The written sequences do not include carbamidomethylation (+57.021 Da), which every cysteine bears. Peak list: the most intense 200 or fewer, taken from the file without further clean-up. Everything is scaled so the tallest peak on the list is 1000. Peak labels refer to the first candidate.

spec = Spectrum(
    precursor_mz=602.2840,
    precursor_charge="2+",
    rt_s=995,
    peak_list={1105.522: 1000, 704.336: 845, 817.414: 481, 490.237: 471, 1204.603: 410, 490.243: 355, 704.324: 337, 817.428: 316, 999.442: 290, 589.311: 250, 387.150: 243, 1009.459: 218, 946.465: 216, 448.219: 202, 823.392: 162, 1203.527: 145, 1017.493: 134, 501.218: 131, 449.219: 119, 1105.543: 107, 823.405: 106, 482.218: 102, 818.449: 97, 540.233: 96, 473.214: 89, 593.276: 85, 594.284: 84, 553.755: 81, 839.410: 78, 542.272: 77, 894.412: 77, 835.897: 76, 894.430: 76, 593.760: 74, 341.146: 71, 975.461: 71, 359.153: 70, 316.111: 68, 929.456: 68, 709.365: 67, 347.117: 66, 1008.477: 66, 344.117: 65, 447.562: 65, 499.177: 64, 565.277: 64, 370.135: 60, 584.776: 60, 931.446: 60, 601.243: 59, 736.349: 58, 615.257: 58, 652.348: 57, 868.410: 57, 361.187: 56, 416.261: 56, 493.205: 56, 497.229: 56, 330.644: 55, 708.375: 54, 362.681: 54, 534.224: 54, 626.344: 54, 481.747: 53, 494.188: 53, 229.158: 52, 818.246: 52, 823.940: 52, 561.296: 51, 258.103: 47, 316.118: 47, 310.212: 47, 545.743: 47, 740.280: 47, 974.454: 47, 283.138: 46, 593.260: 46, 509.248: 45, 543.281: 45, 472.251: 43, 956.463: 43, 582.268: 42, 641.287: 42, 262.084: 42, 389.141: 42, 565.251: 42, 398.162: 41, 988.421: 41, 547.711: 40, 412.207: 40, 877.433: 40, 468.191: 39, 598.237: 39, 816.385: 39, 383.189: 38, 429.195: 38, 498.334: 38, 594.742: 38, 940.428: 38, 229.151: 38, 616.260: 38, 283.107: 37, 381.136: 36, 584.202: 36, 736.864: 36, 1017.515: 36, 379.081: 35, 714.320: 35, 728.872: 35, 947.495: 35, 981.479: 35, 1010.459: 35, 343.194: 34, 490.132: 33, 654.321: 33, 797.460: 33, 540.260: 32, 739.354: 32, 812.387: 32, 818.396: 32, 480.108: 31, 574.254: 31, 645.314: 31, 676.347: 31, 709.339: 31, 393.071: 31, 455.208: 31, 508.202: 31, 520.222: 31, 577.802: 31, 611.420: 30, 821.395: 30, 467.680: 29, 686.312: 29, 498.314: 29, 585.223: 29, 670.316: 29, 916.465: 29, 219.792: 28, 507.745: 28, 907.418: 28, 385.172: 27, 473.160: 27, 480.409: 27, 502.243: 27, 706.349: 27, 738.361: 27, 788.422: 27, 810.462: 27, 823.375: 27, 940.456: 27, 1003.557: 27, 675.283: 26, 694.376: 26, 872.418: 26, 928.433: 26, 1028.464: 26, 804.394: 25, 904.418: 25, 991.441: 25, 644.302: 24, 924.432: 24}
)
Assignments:
490.24  y4+
589.31  y5+
704.34  y6+
817.43  y7+
946.47  y8+
1017.49  y9+
509.25  y9++
258.10  b3+
387.15  b4+
615.26  b6+
714.32  b7+
473.21  y4-NH3+
482.22  b5-H2O+
359.15  a4+
593.28  precursor-H2O++
316.11  int DAE
429.20  int DAEL
616.26  b6+ isotope
Top hit: ADAELDVPMSR
Conf.: secure, 99%
Mods: none
Precursor error: -5.6 ppm
Intensity explained: 24%
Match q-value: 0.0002
Order not fixed by the main ion series: A1-D2, P8-R11
Probably mixed in: TTCTGVEMFR/2 at m/z 601.27, with y4+ 582.27, y6+ 738.36, y7+ 839.41, y8+ 999.44

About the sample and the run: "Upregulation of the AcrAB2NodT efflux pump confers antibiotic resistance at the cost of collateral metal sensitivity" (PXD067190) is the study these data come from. Species of origin: Caulobacter vibrioides. The sample: material: whole cells (total protein fraction). The protease used was trypsin. What were the spectra measured on? timsTOF Pro.